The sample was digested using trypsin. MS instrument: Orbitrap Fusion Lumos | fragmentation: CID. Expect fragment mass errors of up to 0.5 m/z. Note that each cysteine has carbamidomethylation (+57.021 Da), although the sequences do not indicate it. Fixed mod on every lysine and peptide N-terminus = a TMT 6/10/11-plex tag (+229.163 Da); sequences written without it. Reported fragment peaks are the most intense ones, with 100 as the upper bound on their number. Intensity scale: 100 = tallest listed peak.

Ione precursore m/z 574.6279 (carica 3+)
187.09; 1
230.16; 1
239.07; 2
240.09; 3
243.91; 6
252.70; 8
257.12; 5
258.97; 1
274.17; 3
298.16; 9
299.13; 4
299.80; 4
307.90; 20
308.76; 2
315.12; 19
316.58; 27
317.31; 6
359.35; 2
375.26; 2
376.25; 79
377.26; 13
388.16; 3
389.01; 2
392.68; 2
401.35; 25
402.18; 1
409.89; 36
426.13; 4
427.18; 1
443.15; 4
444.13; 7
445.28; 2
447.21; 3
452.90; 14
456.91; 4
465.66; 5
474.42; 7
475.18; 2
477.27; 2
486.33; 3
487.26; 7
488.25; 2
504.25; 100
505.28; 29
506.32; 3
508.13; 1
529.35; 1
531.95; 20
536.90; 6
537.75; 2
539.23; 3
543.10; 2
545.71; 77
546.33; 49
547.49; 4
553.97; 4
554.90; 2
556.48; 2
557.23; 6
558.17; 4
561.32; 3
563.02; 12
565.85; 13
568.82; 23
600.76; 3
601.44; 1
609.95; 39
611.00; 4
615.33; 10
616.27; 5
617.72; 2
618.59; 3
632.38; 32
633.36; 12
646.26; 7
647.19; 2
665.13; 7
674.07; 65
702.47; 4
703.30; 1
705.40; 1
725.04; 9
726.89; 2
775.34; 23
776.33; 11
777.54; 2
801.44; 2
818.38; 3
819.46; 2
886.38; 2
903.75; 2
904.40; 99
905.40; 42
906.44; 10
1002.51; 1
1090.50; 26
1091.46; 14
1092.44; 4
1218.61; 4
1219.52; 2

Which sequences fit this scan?
ESEAEEWQQK
Chance of being right: 99%

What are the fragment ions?
ion	m/z
y2++	252.70
y1	376.25
y1 M+1	377.26
b5++	388.16
y4++	409.89
b6++	452.90
y5++	474.42
y2-H2O	486.33
y2-NH3	487.26
y2-NH3 M+1	488.25
y2	504.25
y2 M+1	505.28
b7++	545.71
b3-H2O	557.23
parent-H2O+++	568.82
b8-H2O++	600.76
b8++	609.95
y3-NH3	615.33
y3-NH3 M+1	616.27
y3	632.38
y3 M+1	633.36
b4	646.26
b4 M+1	647.19
b9++	674.07
b5	775.34
b5 M+1	776.33
y4	818.38
y4 M+1	819.46
b6	904.40
b6 M+1	905.40
b7	1090.50
b7 M+1	1091.46
b8	1218.61
b8 M+1	1219.52